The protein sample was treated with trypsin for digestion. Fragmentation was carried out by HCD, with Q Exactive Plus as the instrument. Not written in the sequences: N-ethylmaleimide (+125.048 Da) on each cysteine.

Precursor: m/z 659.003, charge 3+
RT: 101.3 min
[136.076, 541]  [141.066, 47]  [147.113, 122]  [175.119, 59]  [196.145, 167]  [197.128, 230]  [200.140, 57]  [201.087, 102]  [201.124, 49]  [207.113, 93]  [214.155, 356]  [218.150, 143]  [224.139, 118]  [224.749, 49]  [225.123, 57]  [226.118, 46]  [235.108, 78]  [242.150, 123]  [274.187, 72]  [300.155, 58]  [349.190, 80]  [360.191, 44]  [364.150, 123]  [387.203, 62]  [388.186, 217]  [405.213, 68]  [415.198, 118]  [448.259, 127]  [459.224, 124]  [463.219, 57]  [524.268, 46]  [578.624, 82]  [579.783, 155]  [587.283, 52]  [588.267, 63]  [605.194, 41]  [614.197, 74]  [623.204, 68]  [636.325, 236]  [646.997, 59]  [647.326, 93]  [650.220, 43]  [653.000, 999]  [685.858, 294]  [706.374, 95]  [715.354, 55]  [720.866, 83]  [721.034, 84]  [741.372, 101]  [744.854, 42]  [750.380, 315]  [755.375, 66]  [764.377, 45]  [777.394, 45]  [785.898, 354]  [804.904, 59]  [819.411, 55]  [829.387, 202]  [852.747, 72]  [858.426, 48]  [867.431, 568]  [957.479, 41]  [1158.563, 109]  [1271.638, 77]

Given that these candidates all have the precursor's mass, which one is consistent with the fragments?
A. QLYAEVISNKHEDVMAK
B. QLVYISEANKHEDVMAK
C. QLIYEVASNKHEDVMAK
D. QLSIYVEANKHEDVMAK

Final answer: A, QLYAEVISNKHEDVMAK.

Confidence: 99%
Annotated peaks: y1 +K 147.113, y2 +A 218.150, y3 +M 349.190, y4 +V 448.259, y7 +HED 829.387, y7++ 415.198, y8 +K 957.479, y10 +SN 1158.563, y10++ 579.783, y11 +I 1271.638, y11++ 636.325, y12++ +V 685.858, y13++ +E 750.380, y14++ +A 785.898, y14+++ 524.268, y15++ +Y 867.431, y15+++ 578.624, b2 +QL 242.150, b3 +Y 405.213, b13++ 764.377, y2-H2O 200.140, y2-NH3 201.124, y13-H2O++ 741.372, y15-H2O++ 858.426, b2-H2O 224.139, b2-NH3 225.123, b3-H2O 387.203, b3-NH3 388.186, b4-NH3 459.224, b5-H2O 587.283, b5-NH3 588.267, b13-H2O++ 755.375, b14-H2O++ 804.904, a2 214.155, precursor-H2O+++ 653.000, int AE 201.087, int YA-CO 207.113, int YA 235.108, int AEV 300.155, int YAE 364.150, int YAEV 463.219, Imm-Y 136.076